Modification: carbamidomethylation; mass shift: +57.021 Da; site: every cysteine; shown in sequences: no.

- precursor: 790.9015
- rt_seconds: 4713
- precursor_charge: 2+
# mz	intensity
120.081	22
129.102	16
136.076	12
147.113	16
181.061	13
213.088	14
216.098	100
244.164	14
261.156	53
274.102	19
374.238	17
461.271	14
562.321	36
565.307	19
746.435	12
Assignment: SQTNFEQALTSLGGK
Estimated confidence: 99%
Mods: none
Calculated mass: 1579.7842 Da
Precursor error: +2.7 ppm
Share of listed intensity explained: 76%
Backbone bonds with an ion: 7 of 14
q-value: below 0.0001
Order not fixed by the main ion series: S1-Q2, T3-Q7, A8-L9
Identified fragments: 120.08 -> imm(F), 129.10 -> y1-H2O, 147.11 -> y1, 216.10 -> b2, 261.16 -> y3, 374.24 -> y4, 461.27 -> y5, 562.32 -> y6, 746.44 -> y8

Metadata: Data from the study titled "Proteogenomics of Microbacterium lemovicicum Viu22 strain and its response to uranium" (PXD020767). Sample origin: Microbacterium sp. LEw-1055. Conditions of this sample: strain: Viu22. The proteins underwent trypsin digestion. Mass spectrometer used: Q Exactive HF.